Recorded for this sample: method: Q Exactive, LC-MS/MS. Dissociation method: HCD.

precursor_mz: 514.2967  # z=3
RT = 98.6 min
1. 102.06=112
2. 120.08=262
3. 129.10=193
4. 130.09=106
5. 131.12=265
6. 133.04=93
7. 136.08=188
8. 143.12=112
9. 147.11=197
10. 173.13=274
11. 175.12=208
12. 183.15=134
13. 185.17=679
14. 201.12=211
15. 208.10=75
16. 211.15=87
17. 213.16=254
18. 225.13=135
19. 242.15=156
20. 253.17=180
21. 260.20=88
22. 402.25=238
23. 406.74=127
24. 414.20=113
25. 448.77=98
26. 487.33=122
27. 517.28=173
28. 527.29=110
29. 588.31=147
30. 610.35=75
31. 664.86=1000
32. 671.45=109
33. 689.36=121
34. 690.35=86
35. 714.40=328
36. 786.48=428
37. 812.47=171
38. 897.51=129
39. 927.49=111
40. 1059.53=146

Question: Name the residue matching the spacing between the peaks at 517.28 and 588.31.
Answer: It works out to 71.03, which fits alanine (A) (residue mass 71.04).

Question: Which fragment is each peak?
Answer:
175.12 → y1
402.25 → y3
517.28 → y4
588.31 → y5
689.36 → y6
1059.53 → y9
664.86 → y11++
714.40 → y12++
213.16 → b2
185.17 → a2
183.15 → int. PL-CO
211.15 → int. PL
414.20 → int. ADLN
133.04 → immonium C(cam)

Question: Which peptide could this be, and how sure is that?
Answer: LVLRPLC[Carbamidomethyl]TADLNR, near certain